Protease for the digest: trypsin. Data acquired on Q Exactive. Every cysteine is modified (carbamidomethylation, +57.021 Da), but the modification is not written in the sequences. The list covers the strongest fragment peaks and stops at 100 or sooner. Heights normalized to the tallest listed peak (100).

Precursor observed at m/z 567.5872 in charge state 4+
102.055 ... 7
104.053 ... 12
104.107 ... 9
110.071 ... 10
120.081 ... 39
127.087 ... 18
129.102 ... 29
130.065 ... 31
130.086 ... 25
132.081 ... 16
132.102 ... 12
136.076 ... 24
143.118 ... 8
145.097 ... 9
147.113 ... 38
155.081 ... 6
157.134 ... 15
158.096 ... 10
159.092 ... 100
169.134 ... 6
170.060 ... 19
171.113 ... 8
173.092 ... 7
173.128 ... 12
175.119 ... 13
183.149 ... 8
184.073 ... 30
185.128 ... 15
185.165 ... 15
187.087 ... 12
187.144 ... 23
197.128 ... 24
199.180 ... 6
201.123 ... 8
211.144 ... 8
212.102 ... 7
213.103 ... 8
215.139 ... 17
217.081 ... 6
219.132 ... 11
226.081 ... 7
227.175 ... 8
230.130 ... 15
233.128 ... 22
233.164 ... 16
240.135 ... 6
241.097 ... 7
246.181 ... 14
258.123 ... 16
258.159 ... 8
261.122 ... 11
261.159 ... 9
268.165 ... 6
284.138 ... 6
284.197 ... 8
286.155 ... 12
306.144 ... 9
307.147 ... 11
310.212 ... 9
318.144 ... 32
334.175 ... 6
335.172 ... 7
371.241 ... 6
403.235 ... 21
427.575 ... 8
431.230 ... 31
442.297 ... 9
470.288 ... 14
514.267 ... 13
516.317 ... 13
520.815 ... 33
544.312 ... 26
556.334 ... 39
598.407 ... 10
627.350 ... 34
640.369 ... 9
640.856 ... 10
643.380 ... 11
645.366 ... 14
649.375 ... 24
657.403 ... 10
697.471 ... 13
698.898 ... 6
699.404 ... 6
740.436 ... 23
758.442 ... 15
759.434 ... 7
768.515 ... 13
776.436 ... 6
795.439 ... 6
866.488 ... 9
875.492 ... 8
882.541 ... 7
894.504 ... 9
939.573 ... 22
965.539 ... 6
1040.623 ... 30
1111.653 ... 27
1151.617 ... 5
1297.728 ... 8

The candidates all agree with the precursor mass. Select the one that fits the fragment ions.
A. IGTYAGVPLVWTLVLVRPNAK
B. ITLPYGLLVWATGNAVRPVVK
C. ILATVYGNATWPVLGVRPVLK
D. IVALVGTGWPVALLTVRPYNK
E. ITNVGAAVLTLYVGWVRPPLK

ITLPYGLLVWATGNAVRPVVK (B). Ion types: b and y; matched: 2 for A, 21 for B, 3 for C, 4 for D and 3 for E.

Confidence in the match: near certain
Identified fragments: 147.113 -> y1, 246.181 -> y2, 173.128 -> y3^2+, 442.297 -> y4, 598.407 -> y5, 697.471 -> y6, 233.164 -> y6^3+, 768.515 -> y7, 882.541 -> y8, 939.573 -> y9, 470.288 -> y9^2+, 1040.623 -> y10, 520.815 -> y10^2+, 1111.653 -> y11, 556.334 -> y11^2+, 1297.728 -> y12, 649.375 -> y12^2+, 698.898 -> y13^2+, 215.139 -> b2, 645.366 -> b6, 758.442 -> b7, 129.102 -> y1-H2O, 130.086 -> y1-NH3, 640.369 -> y12-H2O^2+, 640.856 -> y12-NH3^2+, 197.128 -> b2-H2O, 310.212 -> b3-H2O, 627.350 -> b6-H2O, 740.436 -> b7-H2O, 187.144 -> a2, 143.118 -> internal-GL-CO, 145.097 -> internal-AT-CO, 155.081 -> internal-AT-H2O, 171.113 -> internal-GL, 173.092 -> internal-AT, 183.149 -> internal-LP-CO, 199.180 -> internal-LL-CO, 211.144 -> internal-LP, 227.175 -> internal-LL, 230.130 -> internal-WA-CO, 233.128 -> internal-PY-CO, 258.123 -> internal-WA, 258.159 -> internal-VW-CO, 261.122 -> internal-PY, 284.197 -> internal-GLL, 286.155 -> internal-VW, 318.144 -> internal-PYG, 334.175 -> internal-YGL, 431.230 -> internal-LPYG, 544.312 -> internal-PYGLL, 643.380 -> internal-PYGLLV, 136.076 -> imm Y, 159.092 -> imm W, 699.404 -> y13^2+ M+1